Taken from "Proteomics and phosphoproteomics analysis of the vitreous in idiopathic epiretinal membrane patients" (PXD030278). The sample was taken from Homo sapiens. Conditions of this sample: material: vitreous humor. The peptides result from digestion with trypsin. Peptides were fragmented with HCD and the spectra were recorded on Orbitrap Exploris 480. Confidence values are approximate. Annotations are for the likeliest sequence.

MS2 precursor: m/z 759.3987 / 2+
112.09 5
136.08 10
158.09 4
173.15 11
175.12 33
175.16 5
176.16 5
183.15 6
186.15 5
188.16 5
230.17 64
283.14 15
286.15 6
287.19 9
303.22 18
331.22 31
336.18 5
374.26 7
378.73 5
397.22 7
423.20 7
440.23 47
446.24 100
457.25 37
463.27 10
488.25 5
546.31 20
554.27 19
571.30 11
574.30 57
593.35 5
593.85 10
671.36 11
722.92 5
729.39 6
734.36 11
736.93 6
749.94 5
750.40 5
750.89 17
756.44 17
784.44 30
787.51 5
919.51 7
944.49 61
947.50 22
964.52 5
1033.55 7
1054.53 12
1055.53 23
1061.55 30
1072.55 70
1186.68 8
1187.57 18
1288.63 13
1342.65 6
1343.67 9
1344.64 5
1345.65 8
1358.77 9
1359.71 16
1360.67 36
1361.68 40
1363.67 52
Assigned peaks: 175.12 = y1, 457.25 = y4, 571.30 = y5, 286.15 = y5^2, 734.36 = y6, 944.49 = y8, 1072.55 = y9, 1187.57 = y10, 331.22 = b1, 446.24 = b2, 574.30 = b3, 671.36 = b4, 784.44 = b5, 947.50 = b6, 1061.55 = b7, 1343.67 = b10, 158.09 = y1-NH3, 440.23 = y4-NH3, 554.27 = y5-NH3, 1055.53 = y9-NH3, 303.22 = a1, 546.31 = a3, 919.51 = a6, 1033.55 = a7, 750.40 = p-H2O^2, 283.14 = int. PGQ, 488.25 = int. PIYN, 112.09 = imm R-NH3, 136.08 = imm Y, 230.17 = intact tag
Best match: [+229.1629]-TDQPIYNPGQR - 99%
PTMs: a TMT 6/10/11-plex tag on the N-terminus | Formula: C63[13C]4H105N18[15N]O21 | Precursor mass error: -0.6 ppm | Share of listed intensity explained: 68% | Bonds covered: 8 of 10 | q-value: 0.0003